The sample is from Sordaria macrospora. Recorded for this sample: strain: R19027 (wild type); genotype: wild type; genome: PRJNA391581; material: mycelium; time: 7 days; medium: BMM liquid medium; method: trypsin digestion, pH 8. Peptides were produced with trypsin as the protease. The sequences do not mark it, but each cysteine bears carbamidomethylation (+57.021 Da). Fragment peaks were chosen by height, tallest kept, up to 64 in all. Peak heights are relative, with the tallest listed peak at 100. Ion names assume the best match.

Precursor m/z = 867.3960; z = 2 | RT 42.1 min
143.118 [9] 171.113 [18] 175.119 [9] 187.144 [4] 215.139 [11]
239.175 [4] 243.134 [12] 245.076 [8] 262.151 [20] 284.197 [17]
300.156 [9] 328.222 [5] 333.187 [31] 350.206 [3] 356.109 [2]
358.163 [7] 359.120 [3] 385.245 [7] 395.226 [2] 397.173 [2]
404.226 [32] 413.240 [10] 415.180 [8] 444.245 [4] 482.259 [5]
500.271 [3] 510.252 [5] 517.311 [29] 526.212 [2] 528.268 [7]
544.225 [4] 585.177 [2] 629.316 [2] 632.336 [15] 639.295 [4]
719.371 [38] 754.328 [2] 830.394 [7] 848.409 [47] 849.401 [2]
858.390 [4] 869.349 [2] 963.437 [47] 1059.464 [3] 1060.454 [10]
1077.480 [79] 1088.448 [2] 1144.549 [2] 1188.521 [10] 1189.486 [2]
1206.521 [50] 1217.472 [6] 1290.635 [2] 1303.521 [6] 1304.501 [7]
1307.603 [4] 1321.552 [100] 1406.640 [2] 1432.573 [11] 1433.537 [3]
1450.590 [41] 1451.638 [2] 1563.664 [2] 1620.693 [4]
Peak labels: 175.119 y1 +R; 262.151 y2 +S; 333.187 y3 +A; 404.226 y4 +A; 517.311 y5 +L; 632.336 y6 +D; 719.371 y7 +S; 848.409 y8 +E; 963.437 y9 +D; 1077.480 y10 +N; 1206.521 y11 +E; 1321.552 y12 +D; 1450.590 y13 +E; 1563.664 y14 +L; 1620.693 y15 +G; 171.113 b2 +LG; 284.197 b3 +L; 413.240 b4 +E; 528.268 b5 +D; 1217.472 b11; 830.394 y8-H2O; 1059.464 y10-H2O; 1060.454 y10-NH3; 1188.521 y11-H2O; 1189.486 y11-NH3; 1432.573 y13-H2O; 395.226 b4-H2O; 510.252 b5-H2O; 639.295 b6-H2O; 754.328 b7-NH3; 869.349 b8-NH3; 143.118 a2; 385.245 a4; 500.271 a5; 858.390 precursor-H2O^2; 215.139 int. LE-CO; 243.134 int. LE; 245.076 int. ED; 300.156 int. GLE; 358.163 int. LED; 359.120 int. DEN; 415.180 int. GLED
Rank 1: LGLEDENDESDLAASR, 0.99
Molecular formula: C69H112N20O32; Precursor error: +1.3 ppm; Explained intensity: 91%; Cleavages seen: 15 of 15; From protein: DUF7779 domain-containing protein (SMACR_12808, A0A8S8ZJ90); Order not shown by the fragments: none